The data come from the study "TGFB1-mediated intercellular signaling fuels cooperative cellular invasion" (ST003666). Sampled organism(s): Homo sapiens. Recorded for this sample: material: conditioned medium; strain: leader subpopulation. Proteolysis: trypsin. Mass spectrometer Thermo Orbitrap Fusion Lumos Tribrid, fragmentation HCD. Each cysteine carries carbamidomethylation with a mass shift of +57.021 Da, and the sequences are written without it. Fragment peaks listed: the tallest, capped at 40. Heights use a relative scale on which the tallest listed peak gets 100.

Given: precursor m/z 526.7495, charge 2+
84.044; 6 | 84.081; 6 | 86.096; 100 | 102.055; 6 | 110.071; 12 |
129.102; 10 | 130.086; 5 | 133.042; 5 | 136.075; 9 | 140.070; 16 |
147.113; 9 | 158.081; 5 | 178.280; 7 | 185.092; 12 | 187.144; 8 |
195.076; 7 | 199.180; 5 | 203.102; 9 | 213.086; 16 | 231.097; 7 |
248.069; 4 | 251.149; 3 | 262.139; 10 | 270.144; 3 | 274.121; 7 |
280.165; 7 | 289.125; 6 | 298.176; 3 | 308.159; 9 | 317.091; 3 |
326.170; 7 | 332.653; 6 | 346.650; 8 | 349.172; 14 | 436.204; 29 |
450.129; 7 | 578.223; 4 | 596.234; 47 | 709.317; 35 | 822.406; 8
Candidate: ETILCSSDK (almost certain, 99%)
Theoretical neutral mass: 1051.4856 Da
Share of listed intensity explained: 75%
Bonds covered: 7 of 8
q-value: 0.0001
Source protein: Calsyntenin-1 (CLSTN1, O94985)
Taxon: Homo sapiens
Order not shown by the fragments: E1-T2
Explained peaks:
84.044; 6 <immonium E-H2O> | 84.081; 6 <immonium K-NH3> | 86.096; 100 <immonium L/I> | 102.055; 6 <a1> | 110.071; 12 <unassigned> |
129.102; 10 <y1-H2O> | 130.086; 5 <y1-NH3> | 133.042; 5 <immonium C(cam)> | 136.075; 9 <unassigned> | 140.070; 16 <unassigned> |
147.113; 9 <y1> | 158.081; 5 <unassigned> | 178.280; 7 <unassigned> | 185.092; 12 <unassigned> | 187.144; 8 <unassigned> |
195.076; 7 <unassigned> | 199.180; 5 <unassigned> | 203.102; 9 <a2> | 213.086; 16 <b2-H2O> | 231.097; 7 <b2> |
248.069; 4 <internal-CS> | 251.149; 3 <unassigned> | 262.139; 10 <y2> | 270.144; 3 <unassigned> | 274.121; 7 <internal-LC> |
280.165; 7 <unassigned> | 289.125; 6 <unassigned> | 298.176; 3 <unassigned> | 308.159; 9 <unassigned> | 317.091; 3 <unassigned> |
326.170; 7 <b3-H2O> | 332.653; 6 <unassigned> | 346.650; 8 <y6-NH3++> | 349.172; 14 <y3> | 436.204; 29 <y4> |
450.129; 7 <internal-CSSD> | 578.223; 4 <y5-H2O> | 596.234; 47 <y5> | 709.317; 35 <y6> | 822.406; 8 <y7>